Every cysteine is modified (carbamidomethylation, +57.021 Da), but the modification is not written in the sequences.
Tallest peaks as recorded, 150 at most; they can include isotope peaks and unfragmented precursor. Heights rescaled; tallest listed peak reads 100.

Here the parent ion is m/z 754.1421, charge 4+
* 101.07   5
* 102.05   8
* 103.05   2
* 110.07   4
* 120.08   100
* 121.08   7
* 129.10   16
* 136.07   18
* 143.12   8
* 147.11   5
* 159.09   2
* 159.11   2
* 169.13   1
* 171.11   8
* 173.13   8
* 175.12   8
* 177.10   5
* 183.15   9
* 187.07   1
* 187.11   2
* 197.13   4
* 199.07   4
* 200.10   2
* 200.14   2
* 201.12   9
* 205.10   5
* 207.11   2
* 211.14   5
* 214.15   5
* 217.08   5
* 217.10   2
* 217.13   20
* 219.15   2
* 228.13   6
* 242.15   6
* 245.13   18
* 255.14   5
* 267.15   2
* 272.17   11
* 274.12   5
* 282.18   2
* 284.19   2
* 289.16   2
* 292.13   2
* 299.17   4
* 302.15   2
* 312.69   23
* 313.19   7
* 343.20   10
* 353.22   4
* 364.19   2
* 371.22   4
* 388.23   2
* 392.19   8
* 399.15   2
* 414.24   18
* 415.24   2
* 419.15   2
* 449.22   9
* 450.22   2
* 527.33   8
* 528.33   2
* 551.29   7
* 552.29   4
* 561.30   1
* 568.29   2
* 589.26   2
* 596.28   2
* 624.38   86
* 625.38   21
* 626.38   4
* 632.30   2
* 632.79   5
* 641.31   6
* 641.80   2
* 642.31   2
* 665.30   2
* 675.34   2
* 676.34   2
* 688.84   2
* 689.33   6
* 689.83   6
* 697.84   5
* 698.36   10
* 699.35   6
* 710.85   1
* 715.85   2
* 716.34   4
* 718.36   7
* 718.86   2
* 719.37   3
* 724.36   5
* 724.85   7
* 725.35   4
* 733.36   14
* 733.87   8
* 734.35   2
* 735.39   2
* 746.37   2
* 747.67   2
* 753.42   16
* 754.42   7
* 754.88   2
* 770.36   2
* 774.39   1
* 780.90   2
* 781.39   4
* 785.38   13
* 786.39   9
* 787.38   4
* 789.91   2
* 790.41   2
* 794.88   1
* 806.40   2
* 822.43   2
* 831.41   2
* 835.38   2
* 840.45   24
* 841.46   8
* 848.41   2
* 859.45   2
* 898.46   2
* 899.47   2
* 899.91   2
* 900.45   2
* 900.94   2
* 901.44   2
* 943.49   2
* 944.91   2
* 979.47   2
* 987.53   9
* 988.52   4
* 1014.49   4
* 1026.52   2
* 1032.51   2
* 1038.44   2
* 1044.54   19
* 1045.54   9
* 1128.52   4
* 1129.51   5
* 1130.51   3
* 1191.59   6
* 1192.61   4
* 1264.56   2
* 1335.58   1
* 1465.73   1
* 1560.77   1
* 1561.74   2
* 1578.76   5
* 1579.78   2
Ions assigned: 175.12 is y1 +R, 272.17 is y2 +P, 343.20 is y3 +A, 414.24 is y4 +A, 527.33 is y5 +L, 624.38 is y6 +P, 312.69 is y6^2, 840.45 is y8 +SE, 987.53 is y9 +F, 1044.54 is y10 +G, 242.15 is b2 +QL, 641.31 is b11^2, 697.84 is b12^2 +L, 1465.73 is b13 +A, 733.36 is b13^2, 789.91 is b14^2 +L, 255.14 is y2-17, 822.43 is y8-18, 1026.52 is y10-18, 589.26 is b5-18, 1264.56 is b11-17, 632.30 is b11-18^2, 632.79 is b11-17^2, 688.84 is b12-18^2, 689.33 is b12-17^2, 724.36 is b13-18^2, 724.85 is b13-17^2, 780.90 is b14-18^2, 781.39 is b14-17^2, 101.07 is a1, 214.15 is a2, 177.10 is GF-28 internal, 183.15 is LP-28 internal, 199.07 is SE-18 internal, 200.14 is LN-28 internal, 205.10 is GF internal, 211.14 is LP internal, 217.08 is SE internal, 217.13 is PF-28 internal, 228.13 is LN internal, 245.13 is PF internal, 274.12 is GFS-18 internal, 282.18 is ALP internal, 292.13 is GFS internal, 299.17 is NLA internal, 353.22 is PLAA internal, 392.19 is PFF internal, 449.22 is PFFG internal, 102.05 is imm E, 120.08 is imm F, 136.07 is imm Y, 121.08 is imm F 13C, 313.19 is y6^2 13C, 415.24 is y4 13C, 528.33 is y5 13C, 625.38 is y6 13C, 626.38 is y6 13C2, 641.80 is b11^2 13C, 642.31 is b11^2 13C2, 689.83 is b12-17^2 13C, 725.35 is b13-17^2 13C, 733.87 is b13^2 13C, 790.41 is b14^2 13C, 841.46 is y8 13C, 1045.54 is y10 13C
Likeliest peptide: QLDSYKN(deam)GFLNLALPFFGFSEPLAAPR - more likely than not, 80%; QLDSYKNGFLN(deam)LALPFFGFSEPLAAPR - less likely, 15%
The doubt is over which residue is modified.
Protein match: Ubiquitin-like modifier-activating enzyme 1 (UBA1, P22314)
Species: Homo sapiens

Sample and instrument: Source species: Homo sapiens. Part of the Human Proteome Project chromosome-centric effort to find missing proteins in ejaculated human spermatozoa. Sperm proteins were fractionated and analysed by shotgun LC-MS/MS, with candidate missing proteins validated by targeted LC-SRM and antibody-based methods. Conditions of this sample: material: ejaculated spermatozoa. The digest was prepared with trypsin. Method used for fragmentation: HCD.